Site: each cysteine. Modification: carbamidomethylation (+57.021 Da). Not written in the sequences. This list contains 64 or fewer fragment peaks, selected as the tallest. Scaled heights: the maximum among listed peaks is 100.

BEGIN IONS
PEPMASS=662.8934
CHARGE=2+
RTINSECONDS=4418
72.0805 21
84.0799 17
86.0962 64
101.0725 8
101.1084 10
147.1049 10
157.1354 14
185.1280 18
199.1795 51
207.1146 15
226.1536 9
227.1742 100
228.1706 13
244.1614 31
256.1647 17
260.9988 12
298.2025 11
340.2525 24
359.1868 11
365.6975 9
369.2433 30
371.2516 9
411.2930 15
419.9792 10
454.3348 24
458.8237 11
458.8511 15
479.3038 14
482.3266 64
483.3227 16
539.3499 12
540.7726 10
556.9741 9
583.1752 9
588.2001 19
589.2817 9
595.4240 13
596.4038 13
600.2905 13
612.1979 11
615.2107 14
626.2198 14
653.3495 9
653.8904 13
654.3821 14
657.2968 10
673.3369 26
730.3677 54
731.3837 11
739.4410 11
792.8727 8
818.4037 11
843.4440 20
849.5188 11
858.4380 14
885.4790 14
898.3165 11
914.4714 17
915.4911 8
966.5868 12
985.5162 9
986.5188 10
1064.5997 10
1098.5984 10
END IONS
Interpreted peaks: {"y2": 244.1614, "y3": 359.1868, "y6": 673.3369, "y7": 730.3677, "y8": 843.4440, "y9": 914.4714, "y10": 985.5162, "y11": 1098.5984, "b2": 227.1742, "b3": 340.2525, "b4": 411.2930, "b5": 482.3266, "b10": 966.5868, "y2-H2O": 226.1536, "b9-H2O": 849.5188, "b11-NH3": 1064.5997, "a2": 199.1795, "a5": 454.3348, "precursor-H2O^2+": 653.8904, "precursor-NH3^2+": 654.3821, "internal LIAA": 369.2433, "imm. V": 72.0805, "imm. K-NH3": 84.0799, "imm. L/I": 86.0962, "y10 M+1": 986.5188}
Leading candidate: LLIAALGSQVDPK [0.99]
Chemical formula: C60H105N15O18 | Theoretical neutral mass: 1323.7762 Da | Explained intensity: 59% | Bond coverage: 8 of 12 | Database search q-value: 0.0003 | Neutral mass: 1323.772 Da | Order not shown by the fragments: S8-V10, P12-K13

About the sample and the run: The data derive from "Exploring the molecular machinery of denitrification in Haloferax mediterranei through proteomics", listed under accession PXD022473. Species: Haloferax mediterranei ATCC 33500. The sample: strain: R-4 (ATCC 33500); material: membrane fraction (detergent micelles); genotype: wild type; treatment: anaerobic with 50 mM nitrate (denitrifying); time: 6 days anaerobic incubation; medium: 20% salt water with 0.5% yeast extract; extract: Triton X-100 solubilised membrane proteins; method: reversed-phase peptide LC, positive ESI QTOF, Auto MS/MS. Peptides were generated by digestion with trypsin. Fragmented using CID.